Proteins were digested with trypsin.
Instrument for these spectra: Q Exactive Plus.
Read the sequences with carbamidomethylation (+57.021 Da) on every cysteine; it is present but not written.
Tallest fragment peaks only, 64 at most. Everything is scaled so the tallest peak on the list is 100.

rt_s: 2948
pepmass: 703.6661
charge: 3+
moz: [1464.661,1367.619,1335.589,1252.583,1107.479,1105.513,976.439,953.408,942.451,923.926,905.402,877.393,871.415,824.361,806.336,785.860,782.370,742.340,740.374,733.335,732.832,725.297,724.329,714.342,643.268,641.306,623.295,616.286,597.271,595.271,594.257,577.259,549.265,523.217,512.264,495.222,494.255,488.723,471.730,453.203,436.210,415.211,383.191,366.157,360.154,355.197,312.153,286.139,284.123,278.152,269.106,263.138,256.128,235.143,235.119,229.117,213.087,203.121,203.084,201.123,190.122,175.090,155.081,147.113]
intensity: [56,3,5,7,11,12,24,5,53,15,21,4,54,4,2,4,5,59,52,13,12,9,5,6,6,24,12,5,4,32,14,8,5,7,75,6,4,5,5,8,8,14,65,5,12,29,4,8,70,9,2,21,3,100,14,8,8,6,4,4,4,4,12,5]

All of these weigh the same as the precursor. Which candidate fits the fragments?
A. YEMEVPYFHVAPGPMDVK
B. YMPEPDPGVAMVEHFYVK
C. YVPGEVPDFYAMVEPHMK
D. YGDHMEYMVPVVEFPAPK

C, namely YVPGEVPDFYAMVEPHMK.

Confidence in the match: secure, 99%
Peaks accounted for: y1 at 147.113, int. PG at 155.081, int. AM-28 at 175.090, int. EV-28 at 201.123, int. AM at 203.084, int. PD at 213.087, int. EV at 229.117, int. PH at 235.119, a2 at 235.143, b2 at 263.138, int. HM at 269.106, y2 at 278.152, int. PGE at 284.123, int. GEV at 286.139, y5-18^2 at 312.153, int. PDF at 360.154, int. PHM at 366.157, int. VPGE at 383.191, y3 at 415.211, y7^2 at 436.210, y8^2 at 471.730, y4-18 at 494.255, y4 at 512.264, int. PDFY at 523.217, int. PDFYA at 594.257, int. PGEVPD at 595.271, y16^3 at 616.286, y5-18 at 623.295, y5 at 641.306, int. PDFYAM at 725.297, y12^2 at 732.832, y12^2 M+1 at 733.335, y6 at 740.374, y13^2 at 782.370, y7 at 871.415, y16^2 at 923.926, y8 at 942.451, y9 at 1105.513, y10 at 1252.583, y11 at 1367.619, y12 at 1464.661